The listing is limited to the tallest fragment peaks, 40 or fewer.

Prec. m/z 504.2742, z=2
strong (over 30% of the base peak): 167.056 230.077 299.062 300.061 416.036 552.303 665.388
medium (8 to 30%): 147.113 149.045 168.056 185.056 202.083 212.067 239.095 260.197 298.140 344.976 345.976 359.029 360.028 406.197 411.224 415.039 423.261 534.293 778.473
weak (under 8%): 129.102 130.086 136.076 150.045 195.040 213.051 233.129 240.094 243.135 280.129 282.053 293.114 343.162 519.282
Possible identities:
  DNILEYLK (99%)
Intensity explained: 39%
Precursor neutral mass: 1006.534 Da
Residues whose order the peaks leave open: D1-N2
Peak annotations:
* 129.10 = y_1-H2O
* 130.09 = y_1-NH3
* 136.08 = Imm-Y
* 147.11 = y_1
* 202.08 = a_2
* 212.07 = b_2-H2O
* 213.05 = b_2-NH3
* 230.08 = b_2
* 260.20 = y_2
* 343.16 = b_3
* 406.20 = int(LEY)
* 423.26 = y_3
* 519.28 = int(ILEY)
* 534.29 = y_4-H2O
* 552.30 = y_4
* 665.39 = y_5
* 778.47 = y_6

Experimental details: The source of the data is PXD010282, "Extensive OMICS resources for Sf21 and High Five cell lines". The study's record names Spodoptera frugiperda and Trichoplusia ni. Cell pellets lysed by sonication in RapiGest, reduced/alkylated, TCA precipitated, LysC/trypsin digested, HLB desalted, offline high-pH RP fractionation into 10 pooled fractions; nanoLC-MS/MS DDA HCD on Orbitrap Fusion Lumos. Recorded for this sample: strain: High Five; material: cells; extract: tryptic peptides, high pH reversed-phase prefractionated; method: MaxQuant Andromeda peak list, HCD FTMS. The protease used was trypsin. Multiply charged fragments may be listed at their singly charged m/z, since the data were charge-deconvoluted.